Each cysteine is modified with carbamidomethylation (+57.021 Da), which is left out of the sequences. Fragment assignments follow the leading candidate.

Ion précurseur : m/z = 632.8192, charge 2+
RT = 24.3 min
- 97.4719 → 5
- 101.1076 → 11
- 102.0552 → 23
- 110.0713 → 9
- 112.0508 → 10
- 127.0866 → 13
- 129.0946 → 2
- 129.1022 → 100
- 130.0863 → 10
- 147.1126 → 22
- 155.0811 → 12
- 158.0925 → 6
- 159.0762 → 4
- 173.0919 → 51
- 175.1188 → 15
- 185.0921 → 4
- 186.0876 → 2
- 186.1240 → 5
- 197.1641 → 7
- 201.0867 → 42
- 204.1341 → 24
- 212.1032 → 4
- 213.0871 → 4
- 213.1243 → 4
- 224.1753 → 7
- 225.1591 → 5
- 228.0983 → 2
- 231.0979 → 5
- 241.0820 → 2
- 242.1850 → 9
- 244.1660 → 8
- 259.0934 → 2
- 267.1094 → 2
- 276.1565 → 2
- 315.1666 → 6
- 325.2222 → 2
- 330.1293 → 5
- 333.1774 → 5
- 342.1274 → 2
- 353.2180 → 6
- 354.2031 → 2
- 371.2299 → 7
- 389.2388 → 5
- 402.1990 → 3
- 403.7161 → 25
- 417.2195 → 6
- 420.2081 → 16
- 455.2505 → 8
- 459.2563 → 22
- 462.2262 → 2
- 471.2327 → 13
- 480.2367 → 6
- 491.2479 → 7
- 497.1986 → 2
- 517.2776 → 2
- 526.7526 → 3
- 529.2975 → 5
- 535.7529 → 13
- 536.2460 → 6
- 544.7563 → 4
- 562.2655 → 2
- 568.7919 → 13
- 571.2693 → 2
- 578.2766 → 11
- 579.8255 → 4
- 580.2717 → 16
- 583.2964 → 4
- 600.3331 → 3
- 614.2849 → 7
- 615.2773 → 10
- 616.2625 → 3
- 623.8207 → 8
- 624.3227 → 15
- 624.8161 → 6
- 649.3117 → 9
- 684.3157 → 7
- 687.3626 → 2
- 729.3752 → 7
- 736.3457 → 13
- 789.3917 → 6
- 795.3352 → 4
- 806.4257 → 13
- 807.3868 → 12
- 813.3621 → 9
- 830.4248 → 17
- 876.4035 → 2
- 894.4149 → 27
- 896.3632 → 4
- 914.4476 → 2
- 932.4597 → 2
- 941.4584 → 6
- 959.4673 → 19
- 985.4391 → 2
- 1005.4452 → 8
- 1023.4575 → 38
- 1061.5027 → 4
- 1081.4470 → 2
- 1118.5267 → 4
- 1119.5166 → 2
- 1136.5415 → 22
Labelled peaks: 147.1126 = y1 +K; 204.1341 = y2 +G; 333.1774 = y3 +E; 420.2081 = y4 +S; 491.2479 = y5 +A; 578.2766 = y6 +S; 649.3117 = y7 +A; 736.3457 = y8 +S; 807.3868 = y9 +A; 894.4149 = y10 +S; 1023.4575 = y11 +E; 1136.5415 = y12 +L; 242.1850 = b2 +KL; 371.2299 = b3 +E; 529.2975 = b5 +SA; 687.3626 = b7 +SA; 932.4597 = b10 +SAS; 1061.5027 = b11 +E; 1118.5267 = b12 +G; 129.1022 = y1-18; 130.0863 = y1-17; 186.1240 = y2-18; 315.1666 = y3-18; 402.1990 = y4-18; 876.4035 = y10-18; 1005.4452 = y11-18; 1119.5166 = y12-17; 224.1753 = b2-18; 225.1591 = b2-17; 353.2180 = b3-18; 354.2031 = b3-17; 914.4476 = b10-18; 101.1076 = a1; 623.8207 = precursor-18^2; 102.0552 = imm E
Likeliest peptide: KLESASASASEGK (0.90)
Elemental formula: C51H89N15O22; Monoisotopic mass: 1263.6307 Da; Backbone bonds with an ion: 12 of 12; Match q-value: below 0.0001; Organism: Mus musculus

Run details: Sample origin: Mus musculus. Sample conditions: genotype: wild type. The protease here was trypsin. Instrument: Q Exactive Plus; fragmentation: HCD.